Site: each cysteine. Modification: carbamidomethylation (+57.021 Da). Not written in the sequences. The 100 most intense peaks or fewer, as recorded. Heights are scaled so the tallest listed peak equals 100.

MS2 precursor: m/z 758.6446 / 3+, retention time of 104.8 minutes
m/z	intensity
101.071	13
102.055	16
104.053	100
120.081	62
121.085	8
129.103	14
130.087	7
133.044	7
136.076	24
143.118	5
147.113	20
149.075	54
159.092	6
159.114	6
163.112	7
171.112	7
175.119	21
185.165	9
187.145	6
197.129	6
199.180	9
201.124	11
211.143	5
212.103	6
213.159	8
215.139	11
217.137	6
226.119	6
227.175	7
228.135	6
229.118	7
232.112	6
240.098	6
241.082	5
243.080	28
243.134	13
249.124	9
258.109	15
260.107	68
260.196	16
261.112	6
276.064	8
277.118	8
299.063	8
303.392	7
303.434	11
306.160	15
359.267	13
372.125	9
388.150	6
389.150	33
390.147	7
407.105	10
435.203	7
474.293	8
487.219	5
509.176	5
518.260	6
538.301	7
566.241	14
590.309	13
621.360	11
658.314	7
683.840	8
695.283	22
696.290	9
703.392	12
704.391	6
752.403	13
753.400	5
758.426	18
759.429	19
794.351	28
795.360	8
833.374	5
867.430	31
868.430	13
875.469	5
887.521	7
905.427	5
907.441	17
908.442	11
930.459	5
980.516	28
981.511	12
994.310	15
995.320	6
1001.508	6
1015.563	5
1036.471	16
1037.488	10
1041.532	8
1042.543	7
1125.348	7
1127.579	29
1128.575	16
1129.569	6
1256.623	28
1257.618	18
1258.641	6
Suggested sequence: CDMVDDEEMLELVEMEMR (firm)
Mods: only the fixed ones; Elemental formula: C90H148N22O36S5; Calculated mass: 2272.9030 Da; Precursor mass error: +3.9 ppm; Intensity explained: 25%; Backbone bonds with an ion: 12 of 17; Observed mass: 2272.912 Da
Identified fragments:
  102.06 immonium E
  104.05 immonium M
  133.04 a1
  175.12 y1
  276.06 b2
  306.16 y2
  407.11 b3
  435.20 y3
  566.24 y4
  695.28 y5
  696.29 y5 isotope
  794.35 y6
  795.36 y6 isotope
  907.44 y7
  908.44 y7 isotope
  994.31 b8
  995.32 b8 isotope
  1036.47 y8
  1125.35 b9

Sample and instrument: Proteins were digested with trypsin. The spectra were recorded with HCD fragmentation.